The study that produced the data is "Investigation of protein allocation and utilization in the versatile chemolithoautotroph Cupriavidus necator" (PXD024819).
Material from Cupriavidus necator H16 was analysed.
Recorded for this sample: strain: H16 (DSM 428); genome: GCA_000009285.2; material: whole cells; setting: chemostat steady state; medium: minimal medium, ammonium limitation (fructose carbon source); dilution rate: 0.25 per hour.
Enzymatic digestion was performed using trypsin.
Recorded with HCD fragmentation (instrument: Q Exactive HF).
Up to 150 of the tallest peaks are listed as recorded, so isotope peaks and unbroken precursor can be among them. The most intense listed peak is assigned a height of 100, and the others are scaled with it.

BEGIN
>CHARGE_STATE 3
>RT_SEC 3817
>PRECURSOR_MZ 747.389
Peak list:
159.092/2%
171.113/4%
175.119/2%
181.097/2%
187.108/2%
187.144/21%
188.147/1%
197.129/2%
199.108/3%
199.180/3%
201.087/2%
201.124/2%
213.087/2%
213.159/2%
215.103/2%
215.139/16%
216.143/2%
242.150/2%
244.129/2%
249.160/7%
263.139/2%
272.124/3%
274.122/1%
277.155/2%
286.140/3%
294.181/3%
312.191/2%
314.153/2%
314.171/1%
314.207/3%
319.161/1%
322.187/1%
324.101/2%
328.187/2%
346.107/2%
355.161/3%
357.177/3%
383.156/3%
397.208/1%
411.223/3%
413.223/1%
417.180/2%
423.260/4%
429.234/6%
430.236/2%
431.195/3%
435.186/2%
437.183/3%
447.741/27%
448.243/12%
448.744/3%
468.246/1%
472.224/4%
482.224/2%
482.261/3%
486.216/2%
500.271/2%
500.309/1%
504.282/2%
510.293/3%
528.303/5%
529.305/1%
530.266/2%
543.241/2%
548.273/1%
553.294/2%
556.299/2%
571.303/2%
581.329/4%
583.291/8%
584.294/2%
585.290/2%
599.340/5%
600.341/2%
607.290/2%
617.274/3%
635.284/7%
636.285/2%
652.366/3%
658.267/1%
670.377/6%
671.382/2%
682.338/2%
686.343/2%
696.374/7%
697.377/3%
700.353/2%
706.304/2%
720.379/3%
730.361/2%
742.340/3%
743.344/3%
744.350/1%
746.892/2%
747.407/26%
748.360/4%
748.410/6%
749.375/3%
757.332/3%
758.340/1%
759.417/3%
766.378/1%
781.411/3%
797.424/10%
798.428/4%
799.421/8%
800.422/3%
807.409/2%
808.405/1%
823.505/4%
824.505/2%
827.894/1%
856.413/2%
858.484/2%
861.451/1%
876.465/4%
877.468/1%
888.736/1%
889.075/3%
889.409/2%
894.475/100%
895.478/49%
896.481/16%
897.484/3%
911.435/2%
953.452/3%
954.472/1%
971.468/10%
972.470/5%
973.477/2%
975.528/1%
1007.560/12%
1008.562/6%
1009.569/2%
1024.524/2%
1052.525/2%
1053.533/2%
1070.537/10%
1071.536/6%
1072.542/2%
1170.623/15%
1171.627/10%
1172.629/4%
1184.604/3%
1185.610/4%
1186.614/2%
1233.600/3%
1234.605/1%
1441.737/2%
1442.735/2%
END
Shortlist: {"TLVDVAAEN(+0.98)GVYIPTLC(+57.02)YLK": "95%"}
Mods: deamidation on N9 and carbamidomethylation on C17; Formula: C102H162N22O32S; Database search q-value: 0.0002; Organism: Cupriavidus necator; Precursor neutral mass: 2239.145 Da
What each peak is:
| m/z | ion |
|---|---|
| 423.260 | y3 |
| 583.291 | y4 |
| 696.374 | y5 |
| 797.424 | y6 |
| 894.475 | y7 |
| 447.741 | y7^2 |
| 1007.560 | y8 |
| 504.282 | y8^2 |
| 1170.623 | y9 |
| 1441.737 | y12 |
| 215.139 | b2 |
| 314.207 | b3 |
| 429.234 | b4 |
| 528.303 | b5 |
| 599.340 | b6 |
| 670.377 | b7 |
| 799.421 | b8 |
| 971.468 | b10 |
| 1070.537 | b11 |
| 1233.600 | b12 |
| 876.465 | y7-H2O |
| 197.129 | b2-H2O |
| 411.223 | b4-H2O |
| 510.293 | b5-H2O |
| 581.329 | b6-H2O |
| 652.366 | b7-H2O |
| 781.411 | b8-H2O |
| 953.452 | b10-H2O |
| 1052.525 | b11-H2O |
| 187.144 | a2 |
| 500.309 | a5 |
| 171.113 | int VA |
| 181.097 | int PT-H2O |
| 187.108 | int VD-CO |
| 199.108 | int PT |
| 201.087 | int AE |
| 213.159 | int LV |
| 215.103 | int VD |
| 242.150 | int VAA |
| 249.160 | int YI-CO |
| 263.139 | int VY |
| 272.124 | int AAE |
| 274.122 | int LC(+57.02) |
| 277.155 | int YI |
| 286.140 | int DVA |
| 294.181 | int IPT-H2O |
| 312.191 | int IPT |
| 314.171 | int VDV |
| 324.101 | int C(+57.02)Y |
| 328.187 | int LVD |
| 357.177 | int DVAA |
| 435.186 | int N(+0.98)GVY |
| 437.183 | int LC(+57.02)Y |
| 472.224 | int PTLC(+57.02) |
| 635.284 | int PTLC(+57.02)Y |
| 188.147 | a2+i |
| 216.143 | b2+i |
| 430.236 | b4+i |
| 448.243 | y7^2+i |
| 448.744 | y7^2+2i |
| 529.305 | b5+i |
| 584.294 | y4+i |
| 600.341 | b6+i |
| 636.285 | int PTLC(+57.02)Y+i |
| 671.382 | b7+i |
| 697.377 | y5+i |
| 798.428 | y6+i |
| 800.422 | b8+i |
| 877.468 | y7-H2O+i |
| 895.478 | y7+i |
| 896.481 | y7+2i |
| 897.484 | y7+3i |
| 972.470 | b10+i |
| 973.477 | b10+2i |
| 1008.562 | y8+i |
| 1009.569 | y8+2i |
| 1053.533 | b11-H2O+i |
| 1071.536 | b11+i |
| 1072.542 | b11+2i |
| 1171.627 | y9+i |
| 1172.629 | y9+2i |
| 1234.605 | b12+i |
| 1442.735 | y12+i |